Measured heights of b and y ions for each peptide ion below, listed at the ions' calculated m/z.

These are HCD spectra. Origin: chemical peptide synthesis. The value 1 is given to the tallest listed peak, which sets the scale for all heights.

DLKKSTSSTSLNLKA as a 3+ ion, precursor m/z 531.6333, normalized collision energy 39
```text
218.150 : 1.00 (y2)
229.118 : 0.24 (b2)
279.684 : 0.04 (y5^2)
323.200 : 0.07 (y6^2)
331.234 : 0.24 (y3)
337.198 : 0.02 (b6^2)
357.213 : 0.08 (b3)
424.230 : 0.02 (b8^2)
445.277 : 0.49 (y4)
460.756 : 0.10 (y9^2)
485.308 : 0.08 (b4)
511.280 : 0.05 (y10^2)
518.269 : 0.10 (b10^2)
558.361 : 0.27 (y5)
572.340 : 0.10 (b5)
574.812 : 0.06 (b11^2)
631.833 : 0.08 (b12^2)
645.393 : 0.47 (y6)
673.388 : 0.06 (b6)
682.891 : 0.04 (y13^2)
746.441 : 0.17 (y7)
760.420 : 0.07 (b7)
833.473 : 0.11 (y8)
847.452 : 0.06 (b8)
920.505 : 0.09 (y9)
948.500 : 0.03 (b9)
1035.532 : 0.08 (b10)
1108.584 : 0.02 (y11)
1148.616 : 0.05 (b11)
1262.659 : 0.03 (b12)
```

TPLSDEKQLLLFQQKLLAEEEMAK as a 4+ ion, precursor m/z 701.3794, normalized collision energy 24
```text
147.113 : 0.07 (y1)
199.108 : 0.22 (b2)
218.150 : 0.06 (y2)
312.192 : 0.13 (b3)
349.190 : 0.05 (y3)
368.663 : 0.02 (y6^2)
386.198 : 0.02 (b7^2)
399.224 : 0.06 (b4)
404.181 : 0.05 (y7^2)
450.227 : 0.07 (b8^2)
460.723 : 0.04 (y8^2)
478.233 : 0.07 (y4)
506.769 : 0.31 (b9^2)
514.251 : 0.15 (b5)
517.265 : 0.03 (y9^2)
522.273 : 0.04 (y13^3)
559.968 : 0.04 (y14^3)
563.311 : 0.40 (b10^2)
581.313 : 0.05 (y10^2)
590.665 : 0.08 (b15^3)
607.276 : 0.11 (y5)
619.853 : 0.25 (b11^2)
628.359 : 0.17 (b16^3)
635.357 : 0.01 (y16^3)
643.293 : 0.10 (b6)
645.342 : 0.08 (y11^2)
666.054 : 0.13 (b17^3)
678.043 : 0.03 (y17^3)
689.733 : 0.06 (b18^3)
693.387 : 0.14 (b12^2)
709.371 : 0.18 (y12^2)
720.741 : 0.02 (y18^3)
732.747 : 0.04 (b19^3)
736.318 : 0.20 (y6)
757.417 : 0.04 (b13^2)
763.756 : 0.22 (y19^3)
771.388 : 0.20 (b7)
775.762 : 0.02 (b20^3)
782.906 : 0.77 (y13^2)
802.098 : 0.11 (y20^3)
807.355 : 0.44 (y7)
818.776 : 0.03 (b21^3)
821.446 : 0.10 (b14^2)
831.109 : 0.51 (y21^3)
839.448 : 1.00 (y14^2)
868.803 : 0.58 (y22^3)
885.493 : 0.09 (b15^2)
895.990 : 0.48 (y15^2)
899.447 : 0.07 (b8)
901.154 : 0.13 (y23^3)
920.439 : 0.26 (y8)
942.035 : 0.11 (b16^2)
952.532 : 0.25 (y16^2)
998.578 : 0.04 (b17^2)
1012.531 : 0.08 (b9)
1016.561 : 0.08 (y17^2)
1033.523 : 0.12 (y9)
1034.096 : 0.03 (b18^2)
1125.615 : 0.08 (b10)
1161.618 : 0.02 (y10)
1163.139 : 0.01 (b20^2)
1227.660 : 0.03 (b21^2)
1238.699 : 0.03 (b11)
```

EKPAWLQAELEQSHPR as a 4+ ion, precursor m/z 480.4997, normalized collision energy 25
```text
175.119 : 0.02 (y1)
272.172 : 0.27 (y2)
312.664 : 0.02 (y5^2)
356.181 : 0.09 (y9^3)
363.203 : 0.05 (b6^2)
377.186 : 0.09 (y6^2)
398.867 : 0.07 (y10^3)
409.231 : 0.06 (y3)
427.232 : 0.02 (b7^2)
433.728 : 0.24 (y7^2)
436.562 : 0.07 (y11^3)
496.263 : 0.10 (y4)
498.249 : 0.26 (y8^2)
533.767 : 1.00 (y9^2)
554.618 : 0.16 (y14^3)
597.316 : 0.02 (y15^3)
597.797 : 0.49 (y10^2)
612.314 : 0.21 (b5)
624.321 : 0.13 (y5)
654.339 : 0.11 (y11^2)
753.364 : 0.13 (y6)
853.457 : 0.02 (b7)
866.448 : 0.08 (y7)
995.490 : 0.02 (y8)
```

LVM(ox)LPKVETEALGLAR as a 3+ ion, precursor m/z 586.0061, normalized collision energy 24
```text
213.160 : 0.19 (b2)
246.156 : 0.04 (y2)
265.176 : 0.05 (y5^2)
300.695 : 0.02 (y6^2)
359.240 : 0.05 (y3)
360.195 : 0.18 (b3)
415.740 : 0.03 (y8^2)
416.262 : 0.57 (y4)
473.279 : 0.07 (b4)
514.296 : 0.04 (b9^2)
529.346 : 0.25 (y5)
578.818 : 0.18 (b10^2)
593.843 : 0.01 (y11^2)
600.383 : 0.22 (y6)
614.336 : 0.30 (b11^2)
642.370 : 0.28 (y12^2)
670.878 : 0.07 (b12^2)
698.912 : 0.21 (y13^2)
729.425 : 0.07 (y7)
772.429 : 1.00 (y14^2)
797.495 : 0.02 (b7)
821.963 : 0.06 (y15^2)
830.473 : 0.05 (y8)
926.538 : 0.05 (b8)
959.516 : 0.02 (y9)
1027.586 : 0.03 (b9)
1058.584 : 0.02 (y10)
1156.628 : 0.03 (b10)
1227.665 : 0.10 (b11)
```

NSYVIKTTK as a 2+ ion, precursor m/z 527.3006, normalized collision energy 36
```text
147.113 : 0.26 (y1)
202.082 : 0.60 (b2)
248.160 : 0.23 (y2)
295.697 : 0.01 (y5^2)
345.231 : 0.10 (y6^2)
349.208 : 0.73 (y3)
365.146 : 0.64 (b3)
426.763 : 0.18 (y7^2)
464.214 : 0.11 (b4)
470.279 : 0.17 (y8^2)
477.303 : 0.64 (y4)
577.298 : 0.01 (b5)
590.387 : 1.00 (y5)
689.456 : 0.98 (y6)
806.441 : 0.02 (b7)
852.519 : 0.45 (y7)
939.551 : 0.12 (y8)
```

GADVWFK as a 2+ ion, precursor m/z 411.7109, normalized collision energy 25
```text
129.066 : 0.38 (b2)
147.113 : 0.08 (y1)
244.093 : 0.16 (b3)
294.181 : 0.19 (y2)
343.161 : 0.03 (b4)
347.682 : 0.01 (y5^2)
383.200 : 0.04 (y6^2)
480.261 : 0.33 (y3)
529.241 : 0.01 (b5)
579.329 : 0.24 (y4)
694.356 : 1.00 (y5)
```

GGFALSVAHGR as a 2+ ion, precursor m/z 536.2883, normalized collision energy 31
```text
175.119 : 0.15 (y1)
232.140 : 0.11 (y2)
262.119 : 0.41 (b3)
270.156 : 0.01 (y5^2)
313.672 : 0.05 (y6^2)
333.156 : 0.39 (b4)
369.199 : 0.15 (y3)
370.214 : 0.14 (y7^2)
405.733 : 0.17 (y8^2)
440.236 : 0.34 (y4)
446.240 : 0.06 (b5)
479.267 : 0.09 (y9^2)
507.778 : 0.03 (y10^2)
533.272 : 0.03 (b6)
539.305 : 0.26 (y5)
626.337 : 1.00 (y6)
739.421 : 0.53 (y7)
810.458 : 0.22 (y8)
840.436 : 0.02 (b9)
```

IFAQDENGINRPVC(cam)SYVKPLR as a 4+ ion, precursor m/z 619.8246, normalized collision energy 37
```text
175.119 : 0.24 (y1)
257.179 : 0.02 (y4^2)
261.160 : 0.47 (b2)
288.203 : 0.02 (y2)
306.713 : 0.01 (y5^2)
332.197 : 0.05 (b3)
385.256 : 0.40 (y3)
388.245 : 0.02 (y6^2)
431.761 : 0.03 (y7^2)
511.776 : 0.04 (y8^2)
513.351 : 0.28 (y4)
553.643 : 0.05 (y14^3)
591.658 : 0.09 (y15^3)
609.837 : 0.06 (y10^2)
612.419 : 0.26 (y5)
634.672 : 0.02 (y16^3)
673.014 : 0.02 (y17^3)
687.887 : 0.11 (y11^2)
698.014 : 0.01 (b18^3)
727.873 : 0.02 (b13^2)
739.380 : 0.02 (y19^3)
744.909 : 0.46 (y12^2)
775.482 : 0.13 (y6)
801.451 : 0.19 (y13^2)
807.888 : 0.02 (b14^2)
829.962 : 0.63 (y14^2)
862.515 : 0.19 (y7)
886.983 : 0.67 (y15^2)
951.504 : 0.51 (y16^2)
1009.018 : 1.00 (y17^2)
1022.545 : 0.16 (y8)
1073.047 : 0.10 (y18^2)
1108.566 : 0.07 (y19^2)
1121.614 : 0.03 (y9)
1218.666 : 0.18 (y10)
```

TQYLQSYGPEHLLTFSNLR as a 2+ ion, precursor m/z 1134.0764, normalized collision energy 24
```text
175.119 : 0.15 (y1)
230.114 : 0.45 (b2)
393.177 : 0.48 (b3)
402.246 : 0.10 (y3)
489.278 : 0.29 (y4)
506.261 : 0.20 (b4)
634.320 : 0.18 (b5)
636.346 : 0.21 (y5)
692.373 : 0.06 (y12^2)
721.352 : 0.15 (b6)
737.394 : 0.50 (y6)
817.420 : 0.18 (y14^2)
850.478 : 0.46 (y7)
881.450 : 0.20 (y15^2)
884.415 : 0.15 (b7)
937.992 : 0.35 (y16^2)
941.436 : 0.12 (b8)
963.562 : 0.34 (y8)
1019.523 : 0.60 (y17^2)
1100.621 : 0.20 (y9)
1304.591 : 0.18 (b11)
1326.716 : 0.55 (y11)
1383.738 : 1.00 (y12)
1417.675 : 0.18 (b12)
1530.759 : 0.33 (b13)
1546.801 : 0.33 (y13)
1631.806 : 0.07 (b14)
1633.833 : 0.60 (y14)
1761.892 : 0.28 (y15)
1778.875 : 0.10 (b15)
1874.976 : 0.06 (y16)
```

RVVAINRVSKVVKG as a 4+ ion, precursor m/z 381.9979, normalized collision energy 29
```text
201.639 : 0.08 (y4^2)
204.134 : 0.43 (y2)
213.645 : 0.01 (b4^2)
256.177 : 0.64 (b2)
265.687 : 0.02 (y5^2)
270.187 : 0.02 (b5^2)
303.203 : 0.30 (y3)
355.245 : 0.65 (b3)
367.236 : 0.08 (y10^3)
390.915 : 0.05 (y11^3)
402.271 : 0.21 (y4)
405.259 : 0.18 (b7^2)
408.263 : 0.09 (b11^3)
426.282 : 1.00 (b4)
436.787 : 0.03 (y8^2)
441.286 : 0.01 (b12^3)
454.793 : 0.04 (b8^2)
483.984 : 0.02 (b13^3)
493.809 : 0.59 (y9^2)
498.309 : 0.22 (b9^2)
530.366 : 0.02 (y5)
539.366 : 0.04 (b5)
550.351 : 0.33 (y10^2)
562.357 : 0.45 (b10^2)
585.870 : 0.27 (y11^2)
611.891 : 0.03 (b11^2)
617.398 : 0.03 (y6)
635.404 : 0.02 (y12^2)
661.425 : 0.02 (b12^2)
```

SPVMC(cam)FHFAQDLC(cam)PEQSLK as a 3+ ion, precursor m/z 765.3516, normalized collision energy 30
```text
147.113 : 0.15 (y1)
185.092 : 0.51 (b2)
260.197 : 0.09 (y2)
284.160 : 0.41 (b3)
347.229 : 0.14 (y3)
351.195 : 0.11 (y6^2)
415.201 : 0.04 (b4)
430.183 : 0.12 (b7^2)
431.210 : 0.05 (y7^2)
475.287 : 0.16 (y4)
503.717 : 0.04 (b8^2)
539.236 : 0.04 (b9^2)
604.330 : 0.04 (y5)
660.779 : 0.29 (b11^2)
701.383 : 1.00 (y6)
786.877 : 0.09 (y13^2)
859.359 : 0.11 (b7)
860.412 : 0.04 (y14^2)
861.413 : 0.46 (y7)
940.427 : 0.18 (y15^2)
974.498 : 0.21 (y8)
1005.947 : 0.42 (y16^2)
1006.427 : 0.45 (b8)
1055.481 : 0.25 (y17^2)
1077.464 : 0.05 (b9)
1089.525 : 0.23 (y9)
1217.583 : 0.11 (y10)
1288.620 : 0.18 (y11)
1320.550 : 0.08 (b11)
1435.689 : 0.12 (y12)
```